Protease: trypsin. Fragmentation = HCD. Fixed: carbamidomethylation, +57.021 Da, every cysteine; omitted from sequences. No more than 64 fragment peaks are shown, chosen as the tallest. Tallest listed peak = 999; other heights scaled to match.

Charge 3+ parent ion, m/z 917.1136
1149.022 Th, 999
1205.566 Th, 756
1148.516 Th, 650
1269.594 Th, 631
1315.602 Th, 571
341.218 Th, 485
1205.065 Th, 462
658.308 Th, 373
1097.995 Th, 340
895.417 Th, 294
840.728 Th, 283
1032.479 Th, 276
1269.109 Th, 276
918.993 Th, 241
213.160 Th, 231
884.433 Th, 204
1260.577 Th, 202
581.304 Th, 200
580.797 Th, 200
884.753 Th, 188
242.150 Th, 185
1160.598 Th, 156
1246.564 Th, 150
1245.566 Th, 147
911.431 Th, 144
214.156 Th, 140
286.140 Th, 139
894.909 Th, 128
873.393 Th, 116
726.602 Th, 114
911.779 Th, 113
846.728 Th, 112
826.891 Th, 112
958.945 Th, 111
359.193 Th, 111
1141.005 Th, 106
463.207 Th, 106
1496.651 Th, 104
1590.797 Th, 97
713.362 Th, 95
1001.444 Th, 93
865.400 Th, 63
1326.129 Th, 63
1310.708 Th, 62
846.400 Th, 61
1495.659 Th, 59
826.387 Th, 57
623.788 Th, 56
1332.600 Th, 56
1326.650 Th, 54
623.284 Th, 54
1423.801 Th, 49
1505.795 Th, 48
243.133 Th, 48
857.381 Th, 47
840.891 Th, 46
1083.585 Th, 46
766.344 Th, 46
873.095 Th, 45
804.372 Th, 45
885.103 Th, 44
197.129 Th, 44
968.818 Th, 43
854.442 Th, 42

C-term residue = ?
Arginine (R)

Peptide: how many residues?
21 amino acid residues.

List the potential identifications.
VLQLTMFQHRYSPFQCHICQR
Confidence: 0.99

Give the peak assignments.
1205.566,y18²⁺ 13C
1148.516,y8
341.218,b3
1205.065,y18²⁺
1097.995,y16²⁺
1032.479,y15²⁺
1269.109,y19²⁺
213.160,b2
1260.577,y19-NH3²⁺
1246.564,y9 13C
1245.566,y9
911.431,prec-NH3³⁺
894.909,y13²⁺
873.393,y6
846.728,y19³⁺ 13C
826.891,y12²⁺ 13C
958.945,y14²⁺
463.207,y3
1496.651,y11 13C
713.362,y5
1001.444,y7
846.400,y19³⁺
1495.659,y11
826.387,y12²⁺
623.788,y9²⁺ 13C
1332.600,y10
623.284,y9²⁺